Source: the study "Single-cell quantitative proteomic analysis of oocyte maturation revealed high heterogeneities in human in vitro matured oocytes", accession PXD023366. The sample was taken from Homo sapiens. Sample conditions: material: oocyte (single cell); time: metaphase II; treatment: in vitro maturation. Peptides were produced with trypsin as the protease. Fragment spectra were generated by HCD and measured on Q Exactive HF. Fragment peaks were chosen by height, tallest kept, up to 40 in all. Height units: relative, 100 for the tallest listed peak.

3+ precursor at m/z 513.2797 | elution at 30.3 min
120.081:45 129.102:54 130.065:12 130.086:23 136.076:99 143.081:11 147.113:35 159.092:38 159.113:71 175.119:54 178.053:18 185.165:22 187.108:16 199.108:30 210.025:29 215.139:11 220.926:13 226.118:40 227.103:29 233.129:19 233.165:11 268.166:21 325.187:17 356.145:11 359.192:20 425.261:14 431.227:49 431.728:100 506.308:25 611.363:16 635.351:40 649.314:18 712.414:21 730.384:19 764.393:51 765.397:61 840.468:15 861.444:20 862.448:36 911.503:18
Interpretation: AAQGLWAQTSVLHR
Confidence: very likely
Calculated mass: 1536.8161 Da
Explained intensity: 15%
Bonds covered: 7 of 13
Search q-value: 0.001
Protein: NACHT, LRR and PYD domains-containing protein 2 (NLRP2, Q9NX02)
Precursor neutral mass: 1536.817 Da
Termini: one end was not made by the enzyme
Residues the ladder does not order: Q3-W6, S10-V11, L12-H13
Labelled peaks:
120.081 45 unknown
129.102 54 unknown
130.065 12 unknown
130.086 23 unknown
136.076 99 unknown
143.081 11 b2
147.113 35 unknown
159.092 38 imm(W)
159.113 71 unknown
175.119 54 y1
178.053 18 unknown
185.165 22 unknown
187.108 16 unknown
199.108 30 unknown
210.025 29 unknown
215.139 11 unknown
220.926 13 unknown
226.118 40 unknown
227.103 29 unknown
233.129 19 unknown
233.165 11 unknown
268.166 21 unknown
325.187 17 unknown
356.145 11 unknown
359.192 20 unknown
425.261 14 y3
431.227 49 unknown
431.728 100 unknown
506.308 25 unknown
611.363 16 y5
635.351 40 unknown
649.314 18 unknown
712.414 21 y6
730.384 19 unknown
764.393 51 unknown
765.397 61 unknown
840.468 15 y7
861.444 20 unknown
862.448 36 unknown
911.503 18 y8